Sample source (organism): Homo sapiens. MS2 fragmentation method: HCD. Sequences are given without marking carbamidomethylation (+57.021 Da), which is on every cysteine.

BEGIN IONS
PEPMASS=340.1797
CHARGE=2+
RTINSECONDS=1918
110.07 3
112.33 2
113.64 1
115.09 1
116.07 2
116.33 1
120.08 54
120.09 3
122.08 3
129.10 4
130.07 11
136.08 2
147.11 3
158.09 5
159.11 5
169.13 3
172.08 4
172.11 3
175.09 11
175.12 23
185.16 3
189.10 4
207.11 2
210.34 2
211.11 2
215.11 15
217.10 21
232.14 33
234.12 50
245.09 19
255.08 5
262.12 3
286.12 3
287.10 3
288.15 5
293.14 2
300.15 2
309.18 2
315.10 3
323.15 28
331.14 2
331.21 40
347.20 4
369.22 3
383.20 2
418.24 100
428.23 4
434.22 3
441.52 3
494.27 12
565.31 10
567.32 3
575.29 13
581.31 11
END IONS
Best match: NFSVGR - 98%
Modifications: none
Molecular formula: C29H46N10O9
Bonds covered: 5 of 5
Measured neutral mass: 678.345 Da
Fragment matches: 175.12 is y1 | 232.14 is y2 | 331.21 is y3 | 418.24 is y4 | 565.31 is y5 | 262.12 is b2 | 158.09 is y1-17 | 215.11 is y2-17 | 245.09 is b2-17 | 331.14 is b3-18 | 234.12 is a2 | 120.08 is Imm-F